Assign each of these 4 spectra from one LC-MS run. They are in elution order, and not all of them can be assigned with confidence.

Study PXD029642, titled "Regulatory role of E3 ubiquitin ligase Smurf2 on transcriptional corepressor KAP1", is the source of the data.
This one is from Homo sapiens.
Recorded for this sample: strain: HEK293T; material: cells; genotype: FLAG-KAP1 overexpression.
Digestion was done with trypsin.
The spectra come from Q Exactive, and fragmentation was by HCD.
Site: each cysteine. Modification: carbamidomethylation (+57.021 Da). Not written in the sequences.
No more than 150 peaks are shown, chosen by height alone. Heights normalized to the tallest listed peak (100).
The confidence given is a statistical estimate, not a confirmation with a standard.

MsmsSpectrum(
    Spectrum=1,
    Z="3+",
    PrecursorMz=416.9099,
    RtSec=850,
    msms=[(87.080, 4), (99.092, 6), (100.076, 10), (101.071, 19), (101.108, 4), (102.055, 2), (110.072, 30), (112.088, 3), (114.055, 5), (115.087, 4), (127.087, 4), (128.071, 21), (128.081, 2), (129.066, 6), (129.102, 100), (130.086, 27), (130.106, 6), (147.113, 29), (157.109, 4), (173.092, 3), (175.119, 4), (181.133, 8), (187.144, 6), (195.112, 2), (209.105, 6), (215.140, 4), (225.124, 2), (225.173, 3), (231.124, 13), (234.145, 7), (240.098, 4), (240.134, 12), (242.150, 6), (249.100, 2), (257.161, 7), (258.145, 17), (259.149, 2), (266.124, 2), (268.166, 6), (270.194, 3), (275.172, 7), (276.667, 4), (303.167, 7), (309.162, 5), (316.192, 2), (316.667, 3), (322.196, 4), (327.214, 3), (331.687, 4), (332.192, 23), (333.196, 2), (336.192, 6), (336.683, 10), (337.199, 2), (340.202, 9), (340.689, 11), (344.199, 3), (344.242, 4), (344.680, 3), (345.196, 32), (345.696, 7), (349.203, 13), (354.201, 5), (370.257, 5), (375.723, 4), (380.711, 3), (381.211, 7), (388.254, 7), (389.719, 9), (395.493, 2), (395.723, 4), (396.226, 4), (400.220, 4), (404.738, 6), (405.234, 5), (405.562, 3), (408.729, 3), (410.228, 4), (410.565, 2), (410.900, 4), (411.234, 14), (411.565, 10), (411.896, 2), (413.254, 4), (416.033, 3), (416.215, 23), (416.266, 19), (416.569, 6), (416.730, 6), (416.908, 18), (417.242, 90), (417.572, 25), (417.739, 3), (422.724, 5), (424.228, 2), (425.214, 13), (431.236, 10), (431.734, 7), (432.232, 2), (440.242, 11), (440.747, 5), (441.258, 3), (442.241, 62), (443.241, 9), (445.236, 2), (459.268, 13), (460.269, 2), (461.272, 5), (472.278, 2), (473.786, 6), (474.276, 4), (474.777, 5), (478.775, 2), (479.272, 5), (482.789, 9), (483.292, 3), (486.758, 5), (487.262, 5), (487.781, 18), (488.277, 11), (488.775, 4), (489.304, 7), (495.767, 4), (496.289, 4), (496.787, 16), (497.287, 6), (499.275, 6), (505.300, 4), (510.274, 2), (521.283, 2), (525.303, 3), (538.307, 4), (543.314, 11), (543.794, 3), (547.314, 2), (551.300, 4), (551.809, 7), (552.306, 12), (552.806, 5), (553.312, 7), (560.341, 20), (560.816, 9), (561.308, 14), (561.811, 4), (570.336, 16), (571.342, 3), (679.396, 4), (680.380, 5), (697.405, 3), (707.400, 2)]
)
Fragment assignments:
* 147.11 = y1 +K
* 275.17 = y2 +Q
* 388.25 = y3 +L
* 489.30 = y4 +T
* 560.34 = y5 +A
* 697.41 = y6 +H
* 349.20 = y6^2
* 413.25 = y7^2 +K
* 270.19 = b2 +RL
* 327.21 = b3 +G
* 424.23 = b4 +D(-18.01)
* 276.67 = b5^2 +K
* 345.20 = b6^2 +H
* 380.71 = b7^2 +A
* 431.24 = b8^2 +T
* 487.78 = b9^2 +L
* 551.81 = b10^2 +Q
* 129.10 = y1-H2O
* 130.09 = y1-NH3
* 257.16 = y2-H2O
* 258.15 = y2-NH3
* 472.28 = y4-NH3
* 543.31 = y5-NH3
* 679.40 = y6-H2O
* 680.38 = y6-NH3
* 340.20 = y6-H2O^2
* 340.69 = y6-NH3^2
* 404.74 = y7-NH3^2
* 127.09 = b2-NH3^2
* 336.19 = b6-H2O^2
* 336.68 = b6-NH3^2
* 422.72 = b8-NH3^2
* 478.78 = b9-H2O^2
* 479.27 = b9-NH3^2
* 411.23 = prec-NH3^3
* 416.91 = prec^3
* 337.20 = KHA internal
* 396.23 = LGD(-18.01)K internal
* 101.07 = immonium Q
* 101.11 = immonium K
* 110.07 = immonium H
* 112.09 = immonium R-NH3
* 130.11 = y1-H2O iso1
* 259.15 = y2-NH3 iso1
* 345.70 = b6^2 iso1
* 411.57 = prec-NH3^3 iso1
* 431.73 = b8^2 iso1
* 432.23 = b8^2 iso2
Peptide call: RLGD(-18.01)KHATLQK (confidence 75%); else another sequence or form (confidence 25%)
Precursor neutral mass: 1247.708 Da

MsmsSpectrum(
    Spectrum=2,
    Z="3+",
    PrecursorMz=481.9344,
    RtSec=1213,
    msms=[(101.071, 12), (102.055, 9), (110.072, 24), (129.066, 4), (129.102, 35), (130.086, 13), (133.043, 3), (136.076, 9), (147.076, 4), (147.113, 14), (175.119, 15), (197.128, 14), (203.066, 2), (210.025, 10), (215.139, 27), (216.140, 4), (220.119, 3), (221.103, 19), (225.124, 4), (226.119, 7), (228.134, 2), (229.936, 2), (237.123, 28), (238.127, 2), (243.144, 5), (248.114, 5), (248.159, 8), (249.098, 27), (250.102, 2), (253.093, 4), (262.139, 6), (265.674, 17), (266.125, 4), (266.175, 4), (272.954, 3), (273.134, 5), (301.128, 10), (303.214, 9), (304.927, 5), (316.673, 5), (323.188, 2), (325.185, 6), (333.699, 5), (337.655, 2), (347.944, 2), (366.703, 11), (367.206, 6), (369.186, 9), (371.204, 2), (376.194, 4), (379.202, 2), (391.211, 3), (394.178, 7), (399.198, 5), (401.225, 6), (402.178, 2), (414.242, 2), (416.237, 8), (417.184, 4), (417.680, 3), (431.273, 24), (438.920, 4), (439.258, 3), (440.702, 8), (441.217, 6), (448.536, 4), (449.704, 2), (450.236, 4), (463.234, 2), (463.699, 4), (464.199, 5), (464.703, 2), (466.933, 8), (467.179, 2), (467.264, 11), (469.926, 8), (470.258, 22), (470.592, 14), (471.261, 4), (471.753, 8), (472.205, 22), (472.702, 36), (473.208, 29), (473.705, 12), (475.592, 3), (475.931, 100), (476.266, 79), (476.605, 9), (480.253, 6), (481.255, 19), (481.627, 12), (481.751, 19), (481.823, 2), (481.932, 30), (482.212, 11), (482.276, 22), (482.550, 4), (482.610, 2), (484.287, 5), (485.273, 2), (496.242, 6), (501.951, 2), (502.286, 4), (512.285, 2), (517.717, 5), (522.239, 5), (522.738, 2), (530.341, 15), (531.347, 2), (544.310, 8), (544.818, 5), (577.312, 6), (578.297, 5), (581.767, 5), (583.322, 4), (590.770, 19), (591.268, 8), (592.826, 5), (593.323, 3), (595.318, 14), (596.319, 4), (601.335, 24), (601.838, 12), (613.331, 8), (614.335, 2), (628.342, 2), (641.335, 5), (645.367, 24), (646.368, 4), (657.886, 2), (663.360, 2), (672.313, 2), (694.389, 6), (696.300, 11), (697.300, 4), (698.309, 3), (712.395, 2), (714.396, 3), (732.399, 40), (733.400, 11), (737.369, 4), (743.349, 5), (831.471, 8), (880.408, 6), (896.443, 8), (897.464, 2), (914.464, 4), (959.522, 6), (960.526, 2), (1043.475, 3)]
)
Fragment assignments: none made
Peptide call: none found
Precursor neutral mass: 1442.781 Da

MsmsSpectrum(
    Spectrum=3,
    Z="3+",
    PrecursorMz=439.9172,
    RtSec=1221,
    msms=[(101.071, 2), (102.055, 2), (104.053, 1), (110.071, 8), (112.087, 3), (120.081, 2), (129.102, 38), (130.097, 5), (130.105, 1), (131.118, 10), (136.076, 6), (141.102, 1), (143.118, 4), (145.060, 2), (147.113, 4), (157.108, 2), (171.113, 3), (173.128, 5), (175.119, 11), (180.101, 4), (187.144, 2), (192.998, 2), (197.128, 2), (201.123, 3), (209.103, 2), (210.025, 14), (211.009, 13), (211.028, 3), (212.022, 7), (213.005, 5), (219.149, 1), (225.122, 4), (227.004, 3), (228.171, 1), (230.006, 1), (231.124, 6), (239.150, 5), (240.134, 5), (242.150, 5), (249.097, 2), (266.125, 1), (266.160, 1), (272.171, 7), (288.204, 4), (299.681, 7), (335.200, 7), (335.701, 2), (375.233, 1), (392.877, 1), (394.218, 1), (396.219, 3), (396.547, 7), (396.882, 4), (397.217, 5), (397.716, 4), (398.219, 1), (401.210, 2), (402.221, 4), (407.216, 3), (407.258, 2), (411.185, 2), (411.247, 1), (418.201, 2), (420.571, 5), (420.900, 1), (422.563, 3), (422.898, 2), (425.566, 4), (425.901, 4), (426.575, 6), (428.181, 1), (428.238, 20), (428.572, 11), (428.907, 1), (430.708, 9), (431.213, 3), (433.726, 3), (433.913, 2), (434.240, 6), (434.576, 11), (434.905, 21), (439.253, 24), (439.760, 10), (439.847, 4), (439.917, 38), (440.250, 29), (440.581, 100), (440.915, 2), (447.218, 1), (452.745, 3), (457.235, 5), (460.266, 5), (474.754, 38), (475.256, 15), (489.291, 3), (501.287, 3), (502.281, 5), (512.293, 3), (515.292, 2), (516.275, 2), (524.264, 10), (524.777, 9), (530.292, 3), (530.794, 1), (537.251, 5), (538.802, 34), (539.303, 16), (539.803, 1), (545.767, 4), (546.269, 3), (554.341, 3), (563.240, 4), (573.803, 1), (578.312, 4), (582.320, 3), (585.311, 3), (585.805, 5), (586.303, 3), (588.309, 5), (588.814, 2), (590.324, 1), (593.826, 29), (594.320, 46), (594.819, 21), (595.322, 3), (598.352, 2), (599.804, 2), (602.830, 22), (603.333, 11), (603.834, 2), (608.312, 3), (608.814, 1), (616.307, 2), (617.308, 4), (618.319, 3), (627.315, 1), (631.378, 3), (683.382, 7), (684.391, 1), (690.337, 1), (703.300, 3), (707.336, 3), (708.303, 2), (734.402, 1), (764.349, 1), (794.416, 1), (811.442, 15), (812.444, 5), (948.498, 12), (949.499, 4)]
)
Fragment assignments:
* 175.12 = y1 +R
* 288.20 = y2 +L
* 554.34 = y4 +H(+15.99)I
* 683.38 = y5 +E
* 811.44 = y6 +Q
* 948.50 = y7 +H
* 474.75 = y7^2
* 538.80 = y8^2 +K
* 602.83 = y9^2 +Q
* 402.22 = y9^3
* 242.15 = b2 +IQ
* 157.11 = y1-H2O
* 794.42 = y6-NH3
* 397.22 = y6-H2O^2
* 530.29 = y8-NH3^2
* 593.83 = y9-H2O^2
* 594.32 = y9-NH3^2
* 225.12 = b2-NH3
* 489.29 = b4-H2O
* 433.91 = prec-H2O^3
* 434.24 = prec-NH3^3
* 439.92 = prec^3
* 394.22 = QKH internal
* 101.07 = immonium Q
* 102.06 = immonium E
* 110.07 = immonium H
* 112.09 = immonium R-NH3
* 397.72 = y6-H2O^2 iso1
* 398.22 = y6-H2O^2 iso2
* 440.25 = prec^3 iso1
* 475.26 = y7^2 iso1
* 530.79 = y8-NH3^2 iso1
* 539.30 = y8^2 iso1
* 539.80 = y8^2 iso2
* 594.82 = y9-NH3^2 iso1
* 595.32 = y9-NH3^2 iso2
* 603.33 = y9^2 iso1
* 603.83 = y9^2 iso2
* 684.39 = y5 iso1
* 812.44 = y6 iso1
* 949.50 = y7 iso1
Peptide call: IQKHQEH(+15.99)ILR (confidence 75%); else another sequence or form (confidence 25%)
Precursor neutral mass: 1316.730 Da

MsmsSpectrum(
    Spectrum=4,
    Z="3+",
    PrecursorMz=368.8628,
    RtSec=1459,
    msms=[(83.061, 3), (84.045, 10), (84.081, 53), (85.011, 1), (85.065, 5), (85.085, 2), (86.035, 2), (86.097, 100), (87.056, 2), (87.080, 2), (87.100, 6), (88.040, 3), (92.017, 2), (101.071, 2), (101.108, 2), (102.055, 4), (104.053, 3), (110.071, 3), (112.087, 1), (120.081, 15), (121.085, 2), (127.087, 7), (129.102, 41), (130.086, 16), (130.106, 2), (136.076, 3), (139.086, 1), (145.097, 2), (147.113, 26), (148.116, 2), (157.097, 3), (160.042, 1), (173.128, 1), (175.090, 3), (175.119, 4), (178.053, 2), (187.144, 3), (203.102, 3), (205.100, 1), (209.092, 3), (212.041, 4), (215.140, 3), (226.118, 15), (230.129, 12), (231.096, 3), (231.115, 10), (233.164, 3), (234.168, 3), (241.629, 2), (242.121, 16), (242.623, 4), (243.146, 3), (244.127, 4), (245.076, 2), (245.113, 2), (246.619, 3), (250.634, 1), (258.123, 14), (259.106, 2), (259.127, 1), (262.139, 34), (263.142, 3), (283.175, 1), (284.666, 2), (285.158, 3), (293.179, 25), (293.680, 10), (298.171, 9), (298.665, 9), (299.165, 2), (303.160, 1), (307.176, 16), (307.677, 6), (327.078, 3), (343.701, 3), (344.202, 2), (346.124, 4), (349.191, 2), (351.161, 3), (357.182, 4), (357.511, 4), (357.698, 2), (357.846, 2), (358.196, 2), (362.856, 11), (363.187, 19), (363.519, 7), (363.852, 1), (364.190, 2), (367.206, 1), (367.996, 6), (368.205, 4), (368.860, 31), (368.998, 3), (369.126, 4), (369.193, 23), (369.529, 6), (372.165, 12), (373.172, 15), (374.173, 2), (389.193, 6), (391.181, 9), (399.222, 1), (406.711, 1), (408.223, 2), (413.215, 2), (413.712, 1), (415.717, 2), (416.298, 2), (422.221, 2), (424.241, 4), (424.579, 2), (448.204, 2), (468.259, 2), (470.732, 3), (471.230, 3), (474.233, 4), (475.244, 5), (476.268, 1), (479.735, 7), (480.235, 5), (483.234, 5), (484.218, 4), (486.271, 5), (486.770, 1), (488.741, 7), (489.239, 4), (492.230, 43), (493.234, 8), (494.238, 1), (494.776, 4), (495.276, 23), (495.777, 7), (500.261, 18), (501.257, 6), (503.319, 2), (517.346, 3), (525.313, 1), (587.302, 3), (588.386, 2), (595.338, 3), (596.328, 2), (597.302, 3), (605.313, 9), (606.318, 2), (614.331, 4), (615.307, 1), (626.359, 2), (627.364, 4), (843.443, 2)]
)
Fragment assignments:
* 147.11 = y1 +K
* 363.19 = y3 +SE
* 492.23 = y4 +E
* 246.62 = y4^2
* 605.31 = y5 +L
* 303.16 = y5^2
* 367.21 = y6^2 +K
* 372.17 = b3 +GWQ
* 500.26 = b4 +K
* 250.63 = b4^2
* 307.18 = b5^2 +L
* 479.74 = b8^2 +ESE
* 129.10 = y1-H2O
* 130.09 = y1-NH3
* 587.30 = y5-H2O
* 483.23 = b4-NH3
* 241.63 = b4-H2O^2
* 242.12 = b4-NH3^2
* 595.34 = b5-H2O
* 298.17 = b5-H2O^2
* 298.67 = b5-NH3^2
* 470.73 = b8-H2O^2
* 362.86 = prec-H2O^3
* 368.86 = prec^3
* 346.12 = ESE internal
* 84.05 = immonium E-H2O
* 84.08 = immonium K-NH3
* 86.10 = immonium L/I
* 101.07 = immonium Q
* 101.11 = immonium K
* 102.06 = immonium E
* 85.09 = immonium K-NH3 iso1
* 87.10 = immonium L/I iso1
* 130.11 = y1-H2O iso1
* 148.12 = y1 iso1
* 242.62 = b4-NH3^2 iso1
* 299.17 = b5-NH3^2 iso1
* 307.68 = b5^2 iso1
* 364.19 = y3 iso1
* 369.19 = prec^3 iso1
* 369.53 = prec^3 iso2
* 471.23 = b8-H2O^2 iso1
* 480.24 = b8^2 iso1
* 493.23 = y4 iso1
* 494.24 = y4 iso2
* 606.32 = y5 iso1
Peptide call: GWQKLESEK (confidence 95%)
Precursor error: +4.9 ppm; Bond coverage: 5 of 8; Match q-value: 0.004; Precursor neutral mass: 1103.567 Da; Order not shown by the fragments: G1-Q3, S7-E8